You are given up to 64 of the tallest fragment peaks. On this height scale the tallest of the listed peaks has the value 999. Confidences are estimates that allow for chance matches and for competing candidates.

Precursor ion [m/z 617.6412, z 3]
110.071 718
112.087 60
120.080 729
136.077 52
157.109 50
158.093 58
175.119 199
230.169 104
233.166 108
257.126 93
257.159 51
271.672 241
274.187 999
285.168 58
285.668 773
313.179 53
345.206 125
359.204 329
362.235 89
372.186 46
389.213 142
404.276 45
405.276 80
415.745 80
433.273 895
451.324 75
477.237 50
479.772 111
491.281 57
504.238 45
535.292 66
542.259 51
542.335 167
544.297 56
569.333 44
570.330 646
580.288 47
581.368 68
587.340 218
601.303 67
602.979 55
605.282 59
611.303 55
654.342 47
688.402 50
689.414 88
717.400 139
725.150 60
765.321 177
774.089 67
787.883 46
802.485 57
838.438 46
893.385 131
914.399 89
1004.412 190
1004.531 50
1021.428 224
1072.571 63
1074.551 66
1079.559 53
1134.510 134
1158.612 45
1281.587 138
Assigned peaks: y1 (175.119), y2 (274.187), y3 (389.213), y4 (504.238), y5 (605.282), y6 (765.321), y7 (893.385), y8 (1021.428), y9 (1134.510), y10 (1281.587), b1 (433.273), b2 (570.330), b2 2+ (285.668), b3 (717.400), b3 2+ (359.204), b4 2+ (415.745), b5 2+ (479.772), y1-H2O (157.109), y1-NH3 (158.093), y2-NH3 (257.159), y3-NH3 (372.186), y8-NH3 (1004.412), b6-NH3 2+ (535.292), a1 (405.276), a2 (542.335), a3 (689.414), internal QQ (257.126), immonium H (110.071), immonium R-NH3 (112.087), immonium F (120.080)
Possible identities:
1) (+304.21)-QHFIQQC(+57.02)TDDVR: 99%
Modifications: a TMTpro tag on the N-terminus and carbamidomethylation on C7
Theoretical neutral mass: 1849.9066 Da
Mass error: -2.6 ppm
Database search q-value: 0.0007
Organism: Homo sapiens
Neutral mass: 1849.902 Da
Order not shown by the fragments: none

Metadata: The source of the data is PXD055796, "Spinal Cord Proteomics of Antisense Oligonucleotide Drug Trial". Species of origin: Homo sapiens. The sample: run type: fraction series; material: spinal cord tissue; extract: high-pH reversed-phase peptide fraction; fraction: 62. Peptides were produced with trypsin as the protease. Tandem mass spectra were obtained on Orbitrap Astral by means of HCD fragmentation.